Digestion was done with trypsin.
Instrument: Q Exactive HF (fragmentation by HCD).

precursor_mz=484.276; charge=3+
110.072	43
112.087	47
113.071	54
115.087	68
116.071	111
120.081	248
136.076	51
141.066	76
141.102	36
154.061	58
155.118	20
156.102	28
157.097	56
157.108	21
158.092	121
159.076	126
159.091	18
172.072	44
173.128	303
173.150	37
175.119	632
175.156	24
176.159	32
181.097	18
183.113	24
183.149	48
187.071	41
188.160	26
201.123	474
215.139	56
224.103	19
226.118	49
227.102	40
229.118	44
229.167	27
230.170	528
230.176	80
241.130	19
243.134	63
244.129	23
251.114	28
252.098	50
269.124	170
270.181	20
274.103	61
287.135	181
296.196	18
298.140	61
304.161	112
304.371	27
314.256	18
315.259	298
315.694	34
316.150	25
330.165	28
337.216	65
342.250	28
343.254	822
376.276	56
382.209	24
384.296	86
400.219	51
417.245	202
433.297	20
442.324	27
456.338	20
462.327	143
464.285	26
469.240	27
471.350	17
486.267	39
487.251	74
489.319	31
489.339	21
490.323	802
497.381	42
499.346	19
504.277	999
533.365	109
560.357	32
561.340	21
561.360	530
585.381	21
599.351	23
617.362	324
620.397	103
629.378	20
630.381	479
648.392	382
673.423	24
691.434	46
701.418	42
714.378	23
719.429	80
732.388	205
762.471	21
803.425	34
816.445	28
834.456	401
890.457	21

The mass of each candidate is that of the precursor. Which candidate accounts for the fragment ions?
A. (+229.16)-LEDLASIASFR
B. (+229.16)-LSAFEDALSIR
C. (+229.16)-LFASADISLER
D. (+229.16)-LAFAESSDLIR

C
Number of matched b and y ions: 2 for A, 4 for B, 14 for C and 4 for D.

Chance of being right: 99%
Matched peaks: 112.087 -> immonium R-NH3, 120.081 -> immonium F, 141.066 -> int. AS-H2O, 157.108 -> y1-H2O, 158.092 -> y1-NH3, 159.076 -> int. AS, 173.128 -> int. IS-CO, 175.119 -> y1, 183.113 -> int. IS-H2O, 187.071 -> int. AD, 201.123 -> int. IS, 215.139 -> int. LE-CO, 229.118 -> int. DI, 230.170 -> intact tag, 243.134 -> int. LE, 244.129 -> y4-NH3 2+, 274.103 -> int. SAD, 287.135 -> y2-NH3, 298.140 -> int. DIS-H2O, 304.161 -> y2, 315.259 -> a1, 316.150 -> int. DIS, 330.165 -> int. SLE, 343.254 -> b1, 400.219 -> y3-NH3, 417.245 -> y3, 462.327 -> a2, 486.267 -> y4-H2O, 487.251 -> y4-NH3, 490.323 -> b2, 504.277 -> y4, 533.365 -> a3, 561.360 -> b3, 599.351 -> y5-H2O, 617.362 -> y5, 620.397 -> a4, 630.381 -> b4-H2O, 648.392 -> b4, 691.434 -> a5, 701.418 -> b5-H2O, 714.378 -> y6-H2O, 719.429 -> b5, 732.388 -> y6, 803.425 -> y7, 816.445 -> b6-H2O, 834.456 -> b6, 890.457 -> y8